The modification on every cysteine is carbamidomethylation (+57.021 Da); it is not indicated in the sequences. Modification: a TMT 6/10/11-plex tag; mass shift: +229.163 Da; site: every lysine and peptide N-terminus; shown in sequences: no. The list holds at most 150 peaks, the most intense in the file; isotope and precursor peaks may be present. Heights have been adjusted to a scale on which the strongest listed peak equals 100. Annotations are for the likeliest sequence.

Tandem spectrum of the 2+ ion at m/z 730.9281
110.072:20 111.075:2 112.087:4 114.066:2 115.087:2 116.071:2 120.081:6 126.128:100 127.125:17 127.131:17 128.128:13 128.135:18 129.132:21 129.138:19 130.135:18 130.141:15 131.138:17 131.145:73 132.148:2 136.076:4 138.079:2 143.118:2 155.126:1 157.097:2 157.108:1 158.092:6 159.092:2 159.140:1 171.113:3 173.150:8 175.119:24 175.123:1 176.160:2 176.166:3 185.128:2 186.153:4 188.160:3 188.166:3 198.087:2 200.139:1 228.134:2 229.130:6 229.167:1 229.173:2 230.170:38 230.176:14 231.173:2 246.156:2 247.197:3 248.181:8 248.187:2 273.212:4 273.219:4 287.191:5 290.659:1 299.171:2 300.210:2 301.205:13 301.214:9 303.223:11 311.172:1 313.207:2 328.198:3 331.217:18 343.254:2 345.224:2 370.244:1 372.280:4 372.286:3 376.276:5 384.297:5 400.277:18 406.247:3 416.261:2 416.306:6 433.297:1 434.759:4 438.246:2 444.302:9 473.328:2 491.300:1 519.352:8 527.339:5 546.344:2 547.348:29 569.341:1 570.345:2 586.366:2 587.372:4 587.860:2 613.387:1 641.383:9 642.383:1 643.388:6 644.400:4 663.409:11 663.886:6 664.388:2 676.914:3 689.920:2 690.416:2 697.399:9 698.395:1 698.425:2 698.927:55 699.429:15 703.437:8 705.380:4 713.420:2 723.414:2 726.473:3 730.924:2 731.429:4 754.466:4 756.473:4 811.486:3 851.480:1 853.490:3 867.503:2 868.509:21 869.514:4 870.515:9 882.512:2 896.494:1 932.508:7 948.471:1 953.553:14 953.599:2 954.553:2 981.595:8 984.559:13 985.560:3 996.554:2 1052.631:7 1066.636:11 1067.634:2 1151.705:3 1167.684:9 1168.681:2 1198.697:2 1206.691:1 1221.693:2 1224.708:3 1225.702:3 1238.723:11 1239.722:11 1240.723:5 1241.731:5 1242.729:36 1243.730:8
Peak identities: 175.119 y1 | 246.156 y2 | 345.224 y3 | 416.261 y4 | 586.366 y6 | 643.388 y7 | 756.473 y8 | 870.515 y9 | 331.217 b1 | 444.302 b2 | 705.380 b4 | 932.508 b7 | 157.108 y1-H2O | 158.092 y1-NH3 | 229.130 y2-NH3 | 328.198 y3-NH3 | 569.341 y6-NH3 | 853.490 y9-NH3 | 953.553 y10-CH4SO | 1066.636 y11-CH4SO | 527.339 b3-CH4SO | 641.383 b4-CH4SO | 754.466 b5-CH4SO | 811.486 b6-CH4SO | 868.509 b7-CH4SO | 981.595 b8-CH4SO | 1052.631 b9-CH4SO | 1151.705 b10-CH4SO | 303.223 a1 | 416.306 a2 | 698.927 p-CH4SO++ | 730.924 p++ | 112.087 immonium R-NH3 | 230.170 intact tag | 126.128 reporter ion | 127.125 reporter ion | 127.131 reporter ion | 128.128 reporter ion | 128.135 reporter ion | 129.132 reporter ion | 129.138 reporter ion | 130.135 reporter ion | 130.141 reporter ion | 131.138 reporter ion | 131.145 reporter ion | 132.148 reporter ion iso1 | 231.173 intact tag iso1 | 642.383 b4-CH4SO iso1 | 699.429 p-CH4SO++ iso1 | 869.514 b7-CH4SO iso1 | 954.553 y10-CH4SO iso1 | 1067.634 y11-CH4SO iso1
Top candidate: TLM[+15.9949]NLGGLAVAR
Certainty: firm
PTMs: oxidation on M3
Molecular formula: C60[13C]4H114N17[15N]O18S
Explained intensity: 60%
Cleavages seen: 11 of 11
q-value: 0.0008
Protein: Transgelin-2 (TAGLN2, P37802)
Order taken from the database: none

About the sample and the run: The biological material was derived from Homo sapiens. Sample details: run type: fraction series; material: cells; fraction: 8. Peptides were generated by digestion with trypsin. Fragment spectra were generated by HCD and measured on Q Exactive HF.